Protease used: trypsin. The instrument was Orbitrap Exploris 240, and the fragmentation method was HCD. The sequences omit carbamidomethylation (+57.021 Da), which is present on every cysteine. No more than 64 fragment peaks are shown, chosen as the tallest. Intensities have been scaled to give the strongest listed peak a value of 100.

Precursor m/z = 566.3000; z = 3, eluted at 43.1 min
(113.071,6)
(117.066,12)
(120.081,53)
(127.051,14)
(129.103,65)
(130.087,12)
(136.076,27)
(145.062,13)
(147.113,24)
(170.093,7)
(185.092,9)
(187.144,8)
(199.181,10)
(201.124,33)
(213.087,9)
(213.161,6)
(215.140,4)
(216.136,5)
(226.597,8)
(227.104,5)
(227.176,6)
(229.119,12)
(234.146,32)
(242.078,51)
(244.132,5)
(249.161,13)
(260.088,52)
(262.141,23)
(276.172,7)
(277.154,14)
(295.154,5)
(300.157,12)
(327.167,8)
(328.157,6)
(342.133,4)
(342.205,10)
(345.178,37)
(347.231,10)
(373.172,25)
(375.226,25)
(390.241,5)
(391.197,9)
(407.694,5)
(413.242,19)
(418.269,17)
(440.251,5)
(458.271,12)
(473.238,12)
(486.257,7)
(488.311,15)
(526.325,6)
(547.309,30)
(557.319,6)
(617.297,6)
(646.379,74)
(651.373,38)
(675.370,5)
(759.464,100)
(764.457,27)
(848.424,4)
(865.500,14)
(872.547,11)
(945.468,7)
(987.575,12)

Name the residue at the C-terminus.
It is lysine (K).

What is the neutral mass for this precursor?
Mass (neutral) 1695.878 Da, computed as (m/z − 1.00728) × 3.

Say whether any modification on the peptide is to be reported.
No, none to report.

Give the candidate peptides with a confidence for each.
  FKDPENTTLYILDK | 99%

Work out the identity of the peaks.
120.081 -> immonium F, 129.103 -> y1-H2O, 130.087 -> y1-NH3, 136.076 -> immonium Y, 147.113 -> y1, 244.132 -> y2-H2O, 262.141 -> y2, 276.172 -> b2, 342.133 -> int. DPE, 342.205 -> int. ILD, 375.226 -> y3, 390.241 -> int. LYI, 391.197 -> b3, 407.694 -> b7-H2O(2+), 488.311 -> y4, 617.297 -> b5, 651.373 -> y5, 764.457 -> y6, 865.500 -> y7
Probable second peptide in the scan: GSDILVEAISK [z=2] - 145.062 -> b2, 234.146 -> y2, 260.088 -> b3, 347.231 -> y3, 373.172 -> b4, 418.269 -> y4, 486.257 -> b5, 547.309 -> y5, 646.379 -> y6, 759.464 -> y7, 872.547 -> y8, 987.575 -> y9